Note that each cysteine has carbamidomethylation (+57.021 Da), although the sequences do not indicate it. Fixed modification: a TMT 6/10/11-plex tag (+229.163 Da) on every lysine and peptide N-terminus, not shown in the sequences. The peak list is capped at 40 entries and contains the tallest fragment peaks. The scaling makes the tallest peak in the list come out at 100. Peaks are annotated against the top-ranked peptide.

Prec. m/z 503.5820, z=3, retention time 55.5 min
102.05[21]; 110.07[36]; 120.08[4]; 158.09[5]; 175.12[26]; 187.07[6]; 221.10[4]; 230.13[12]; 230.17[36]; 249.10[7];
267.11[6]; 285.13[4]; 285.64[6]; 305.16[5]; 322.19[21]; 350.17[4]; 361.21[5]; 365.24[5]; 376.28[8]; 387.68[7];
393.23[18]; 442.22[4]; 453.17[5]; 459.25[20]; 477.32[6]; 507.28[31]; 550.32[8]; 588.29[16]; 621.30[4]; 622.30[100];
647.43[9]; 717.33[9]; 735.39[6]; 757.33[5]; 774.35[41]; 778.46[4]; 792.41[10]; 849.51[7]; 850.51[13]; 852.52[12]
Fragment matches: 175.12 is y1 +R | 322.19 is y2 +F | 459.25 is y3 +H | 230.13 is y3^2+ | 588.29 is y4 +E | 717.33 is y5 +E | 774.35 is y6 +G | 387.68 is y6^2+ | 393.23 is b1 +Y | 507.28 is b2 +N | 622.30 is b3 +D | 735.39 is b4 +L | 792.41 is b5 +G | 158.09 is y1-17 | 305.16 is y2-17 | 442.22 is y3-17 | 285.64 is y4-18^2+ | 350.17 is y5-18^2+ | 757.33 is y6-17 | 365.24 is a1 | 187.07 is int. GE | 249.10 is int. EH-18 | 267.11 is int. EH | 285.13 is int. HF | 453.17 is int. GEEH | 102.05 is imm. E | 110.07 is imm. H | 120.08 is imm. F | 230.17 is whole tag
ID: YNDLGEEHFR
Probability: 0.99
Other possibilities: none
Modified residues: only the fixed ones
Matched intensity: 86%
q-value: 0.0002
Taxon: Canis lupus
Neutral mass: 1507.724 Da

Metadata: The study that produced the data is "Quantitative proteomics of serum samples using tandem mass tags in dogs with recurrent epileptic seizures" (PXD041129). Species of origin: Canis lupus. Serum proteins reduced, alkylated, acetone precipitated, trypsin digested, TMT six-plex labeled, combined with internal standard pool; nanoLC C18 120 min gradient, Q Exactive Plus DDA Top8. The sample: material: serum. The sample was digested using trypsin.